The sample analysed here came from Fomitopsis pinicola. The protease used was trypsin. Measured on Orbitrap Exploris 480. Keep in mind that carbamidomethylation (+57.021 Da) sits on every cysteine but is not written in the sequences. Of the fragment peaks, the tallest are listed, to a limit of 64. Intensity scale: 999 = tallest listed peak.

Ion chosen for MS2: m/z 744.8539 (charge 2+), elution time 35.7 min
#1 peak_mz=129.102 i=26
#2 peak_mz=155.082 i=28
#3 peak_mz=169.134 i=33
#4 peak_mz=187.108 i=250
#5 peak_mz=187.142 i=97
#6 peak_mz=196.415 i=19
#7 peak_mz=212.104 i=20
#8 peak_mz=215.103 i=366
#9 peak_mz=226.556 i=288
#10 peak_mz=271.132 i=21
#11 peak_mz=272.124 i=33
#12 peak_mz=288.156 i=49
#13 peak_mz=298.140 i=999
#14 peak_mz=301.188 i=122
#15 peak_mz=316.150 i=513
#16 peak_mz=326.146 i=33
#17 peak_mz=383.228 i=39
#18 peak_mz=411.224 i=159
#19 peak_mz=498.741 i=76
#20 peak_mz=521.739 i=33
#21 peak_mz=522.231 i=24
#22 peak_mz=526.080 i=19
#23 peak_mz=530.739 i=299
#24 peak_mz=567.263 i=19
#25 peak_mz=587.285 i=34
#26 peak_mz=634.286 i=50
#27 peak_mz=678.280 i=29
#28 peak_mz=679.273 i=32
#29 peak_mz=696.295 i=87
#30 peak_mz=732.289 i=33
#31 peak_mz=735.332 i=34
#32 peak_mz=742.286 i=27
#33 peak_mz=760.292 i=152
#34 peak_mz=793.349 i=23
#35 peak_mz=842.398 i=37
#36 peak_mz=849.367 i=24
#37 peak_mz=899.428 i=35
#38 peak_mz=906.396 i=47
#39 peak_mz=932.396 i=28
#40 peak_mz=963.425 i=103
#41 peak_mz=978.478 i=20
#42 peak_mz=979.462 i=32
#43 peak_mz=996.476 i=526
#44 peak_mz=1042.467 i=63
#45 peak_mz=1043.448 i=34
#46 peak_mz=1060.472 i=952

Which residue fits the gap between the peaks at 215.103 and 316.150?
Peak-to-peak difference 101.047; matches threonine (T), residue mass 101.048.

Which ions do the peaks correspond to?
298.140 [b3-H2O] | 1060.472 [y11] | 996.476 [y11-CH4SO] | 316.150 [b3] | 215.103 [b2] | 530.739 [y11^2] | 187.108 [a2] | 411.224 [b4-H2O] | 301.188 [y3] | 963.425 [y10] | 498.741 [y11-CH4SO^2] | 1042.467 [b11-NH3] | 634.286 [y6] | 288.156 [a3] | 906.396 [y9] | 842.398 [y9-CH4SO] | 899.428 [y10-CH4SO] | 1043.448 [y11-NH3] | 735.332 [y7] | 587.285 [y12^2] | 521.739 [y11-H2O^2] | 326.146 [internal PGGN] | 155.082 [internal PG] | 129.102 [y1-H2O] | 522.231 [y11-NH3^2] | 849.367 [y8] | 212.104 [internal PGG]

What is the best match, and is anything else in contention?
DVTIPGGNTGM[Oxidation]EPGK (confident, 99%)

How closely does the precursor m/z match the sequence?
+0.4 ppm, based on a calculated m/z of 744.8536.

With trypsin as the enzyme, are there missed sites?
The peptide contains none.

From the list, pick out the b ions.
b2 and b3.